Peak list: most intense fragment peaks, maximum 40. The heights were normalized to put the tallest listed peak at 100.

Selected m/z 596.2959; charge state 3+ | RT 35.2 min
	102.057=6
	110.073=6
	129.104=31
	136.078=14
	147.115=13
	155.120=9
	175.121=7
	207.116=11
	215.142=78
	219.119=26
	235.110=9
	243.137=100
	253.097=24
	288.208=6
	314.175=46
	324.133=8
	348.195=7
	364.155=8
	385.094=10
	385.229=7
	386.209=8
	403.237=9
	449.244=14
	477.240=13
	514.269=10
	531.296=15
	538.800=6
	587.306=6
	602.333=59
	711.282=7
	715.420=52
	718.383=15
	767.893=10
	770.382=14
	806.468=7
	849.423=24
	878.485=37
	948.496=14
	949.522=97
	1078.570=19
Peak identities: immonium H at 110.07 | y1 at 175.12 | b2 at 253.10 | y2 at 288.21 | b3 at 324.13 | y9^2+ at 538.80 | y10-H2O^2+ at 587.31 | b7 at 711.28 | y6 at 718.38 | y14^2+ at 767.89 | y7 at 849.42 | y8 at 948.50
Proposed peptides:
- DHANTGN[+0.9840]KVMTDDVIR 60%
- DHAN[+0.9840]TGNKVMTDDVIR 40%

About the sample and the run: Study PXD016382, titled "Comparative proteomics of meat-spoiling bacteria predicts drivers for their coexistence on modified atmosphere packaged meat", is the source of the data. Conditions of this sample: material: bacterial cells; medium: meat simulation medium; time: exponential growth phase. The protease here was trypsin. Instrument = Q Exactive HF-X; fragmentation = HCD.